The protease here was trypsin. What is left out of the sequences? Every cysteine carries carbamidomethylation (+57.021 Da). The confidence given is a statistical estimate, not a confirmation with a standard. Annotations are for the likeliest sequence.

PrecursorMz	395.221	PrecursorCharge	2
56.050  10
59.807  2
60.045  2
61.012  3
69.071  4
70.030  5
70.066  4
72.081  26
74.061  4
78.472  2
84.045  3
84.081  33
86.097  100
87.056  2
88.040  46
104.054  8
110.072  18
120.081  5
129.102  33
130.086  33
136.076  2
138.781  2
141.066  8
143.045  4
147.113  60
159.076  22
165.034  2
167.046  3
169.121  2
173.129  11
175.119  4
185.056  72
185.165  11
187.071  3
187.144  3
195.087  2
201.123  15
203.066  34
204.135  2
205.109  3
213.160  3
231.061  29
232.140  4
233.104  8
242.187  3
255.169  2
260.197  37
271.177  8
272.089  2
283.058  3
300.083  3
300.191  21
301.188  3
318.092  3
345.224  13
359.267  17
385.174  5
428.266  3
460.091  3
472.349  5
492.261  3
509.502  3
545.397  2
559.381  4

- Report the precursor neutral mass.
  Subtract 1.00728 from the m/z and multiply the result by 2: 788.427 Da.

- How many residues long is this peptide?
  Peptide length = 7 residues.

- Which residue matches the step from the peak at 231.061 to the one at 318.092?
  Spacing 87.031 -> serine (S), residue mass 87.032.

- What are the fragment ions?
  147.113 y1 +K, 260.197 y2 +I, 359.267 y3 +V, 472.349 y4 +L, 559.381 y5 +S, 231.061 b2 +DD, 318.092 b3 +S, 129.102 y1-H2O, 130.086 y1-NH3, 242.187 y2-H2O, 300.083 b3-H2O, 88.040 a1, 203.066 a2, 173.129 int. SL-CO, 185.165 int. LV-CO, 201.123 int. SL, 213.160 int. LV, 300.191 int. SLV, 60.045 imm. S, 72.081 imm. V, 84.081 imm. K-NH3, 86.097 imm. L/I

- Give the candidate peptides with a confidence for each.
  DDSLVIK
Certainty: confident
Lower-ranked matches: none

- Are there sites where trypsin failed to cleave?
  No site was missed.

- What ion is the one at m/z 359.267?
  m/z 359.267 represents y3, namely the last 3 residues (VIK), charge 1+.

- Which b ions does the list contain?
  b2 and b3.